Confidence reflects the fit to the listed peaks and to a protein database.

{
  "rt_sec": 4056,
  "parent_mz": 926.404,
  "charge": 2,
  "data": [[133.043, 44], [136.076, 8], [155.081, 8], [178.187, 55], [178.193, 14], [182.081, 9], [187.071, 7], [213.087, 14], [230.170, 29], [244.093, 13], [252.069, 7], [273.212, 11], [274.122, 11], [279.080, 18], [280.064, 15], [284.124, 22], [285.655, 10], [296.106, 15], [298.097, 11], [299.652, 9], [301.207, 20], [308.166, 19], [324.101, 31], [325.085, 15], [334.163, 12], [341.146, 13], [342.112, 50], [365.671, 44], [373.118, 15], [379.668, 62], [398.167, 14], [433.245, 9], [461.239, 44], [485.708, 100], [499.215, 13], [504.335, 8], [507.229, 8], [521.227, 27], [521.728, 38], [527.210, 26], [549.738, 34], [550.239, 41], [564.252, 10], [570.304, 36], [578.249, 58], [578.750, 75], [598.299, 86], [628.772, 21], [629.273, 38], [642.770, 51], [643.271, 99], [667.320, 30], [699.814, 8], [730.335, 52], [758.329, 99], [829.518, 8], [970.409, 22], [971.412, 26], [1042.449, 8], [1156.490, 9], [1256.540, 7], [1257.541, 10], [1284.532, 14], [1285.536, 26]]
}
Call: (tmt)-AC(cam)HC(cam)PDAGGELIC(cam)Y (near certain)
Elemental formula: C74[13C]4H119N20[15N]O25S3
Calculated mass: 1850.7953 Da
Intensity explained: 56%
Backbone bonds with an ion: 11 of 13
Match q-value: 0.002
Species: Homo sapiens
Stretches of unproven order: P5-D6
Fragment ions:
* 133.043 = imm C(cam)
* 136.076 = imm Y
* 182.081 = y1
* 230.170 = intact tag
* 244.093 = int DAG
* 273.212 = a1
* 284.124 = int PDA
* 301.207 = b1
* 324.101 = y2-18
* 341.146 = int PDAG
* 342.112 = y2
* 373.118 = int C(cam)PD
* 398.167 = int PDAGG
* 433.245 = a2
* 461.239 = b2
* 521.227 = b7^2+
* 527.210 = int PDAGGE
* 549.738 = b8^2+
* 550.239 = b8^2+ isotope
* 570.304 = a3
* 578.249 = b9^2+
* 578.750 = b9^2+ isotope
* 598.299 = b3
* 642.770 = b10^2+
* 730.335 = a4
* 758.329 = b4
* 970.409 = b6
* 971.412 = b6 isotope
* 1256.540 = a10
* 1257.541 = a10 isotope
* 1284.532 = b10

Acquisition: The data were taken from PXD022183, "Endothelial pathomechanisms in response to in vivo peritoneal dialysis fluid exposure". Sample: Homo sapiens. Protease: trypsin. Tandem mass spectra were obtained on Q Exactive by means of HCD fragmentation.